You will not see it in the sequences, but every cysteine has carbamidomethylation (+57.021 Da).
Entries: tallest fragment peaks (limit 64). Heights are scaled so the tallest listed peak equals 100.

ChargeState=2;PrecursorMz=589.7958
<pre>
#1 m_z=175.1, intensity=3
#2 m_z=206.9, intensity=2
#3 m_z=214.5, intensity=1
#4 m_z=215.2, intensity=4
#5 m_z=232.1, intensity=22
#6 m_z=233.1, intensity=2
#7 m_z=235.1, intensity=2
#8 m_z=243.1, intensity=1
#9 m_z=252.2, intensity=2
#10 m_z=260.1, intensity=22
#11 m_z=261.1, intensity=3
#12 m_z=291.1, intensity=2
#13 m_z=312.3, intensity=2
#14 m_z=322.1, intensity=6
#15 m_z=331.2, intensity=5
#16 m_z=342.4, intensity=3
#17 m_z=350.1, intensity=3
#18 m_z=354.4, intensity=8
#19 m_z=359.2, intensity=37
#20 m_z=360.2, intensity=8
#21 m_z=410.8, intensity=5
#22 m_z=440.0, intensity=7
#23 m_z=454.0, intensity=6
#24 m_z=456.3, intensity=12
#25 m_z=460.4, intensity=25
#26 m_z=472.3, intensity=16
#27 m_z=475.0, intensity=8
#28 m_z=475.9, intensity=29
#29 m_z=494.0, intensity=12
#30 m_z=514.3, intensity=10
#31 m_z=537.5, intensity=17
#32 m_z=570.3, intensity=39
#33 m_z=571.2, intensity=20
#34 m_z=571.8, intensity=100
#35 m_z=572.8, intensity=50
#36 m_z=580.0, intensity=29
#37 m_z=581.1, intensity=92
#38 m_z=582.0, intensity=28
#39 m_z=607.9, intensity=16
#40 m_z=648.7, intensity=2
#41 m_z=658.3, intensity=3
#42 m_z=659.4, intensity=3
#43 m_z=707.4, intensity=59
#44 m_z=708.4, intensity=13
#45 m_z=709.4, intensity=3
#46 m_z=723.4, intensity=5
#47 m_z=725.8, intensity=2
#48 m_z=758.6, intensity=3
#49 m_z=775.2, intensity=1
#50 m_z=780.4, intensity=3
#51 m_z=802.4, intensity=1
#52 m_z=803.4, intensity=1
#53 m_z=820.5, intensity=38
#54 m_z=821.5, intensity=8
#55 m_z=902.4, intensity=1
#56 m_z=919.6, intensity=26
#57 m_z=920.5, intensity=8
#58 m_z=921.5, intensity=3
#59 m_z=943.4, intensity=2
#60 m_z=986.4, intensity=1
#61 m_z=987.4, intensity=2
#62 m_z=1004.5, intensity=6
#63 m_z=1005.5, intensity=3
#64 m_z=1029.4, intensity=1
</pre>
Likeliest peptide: CVVIHNGSHR, firm, 99%
Error: -0.3 ppm
Explained intensity: 54%
Bonds covered: 8 of 9
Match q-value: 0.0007
Protein match: Actin-related protein 7 (ARP7, Q12406)
Location: 7-16
Neutral mass: 1177.577 Da
Peak identities:
mz,ion
175.1,y1
232.1,a2
260.1,b2
312.3,y2
331.2,a3
354.4,y6²⁺
359.2,b3
360.2,b3+i
410.8,y7²⁺
456.3,y4
460.4,y8²⁺
472.3,b4
570.3,y5
581.1,parent-H2O²⁺
707.4,y6
708.4,y6+i
723.4,b6
780.4,b7
820.5,y7
821.5,y7+i
919.6,y8
920.5,y8+i
987.4,b9-NH3
1004.5,b9
1005.5,b9+i

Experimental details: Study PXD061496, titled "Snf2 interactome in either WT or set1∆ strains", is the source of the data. Species sampled: Saccharomyces cerevisiae. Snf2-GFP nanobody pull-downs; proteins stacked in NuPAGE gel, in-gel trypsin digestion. The sample: material: Snf2-GFP affinity purification; extract: GFP nanobody pull-down, in-gel trypsin digest. Digestion enzyme: trypsin. Spectra were acquired on Orbitrap Fusion. Fragment tolerance: 0.5 m/z.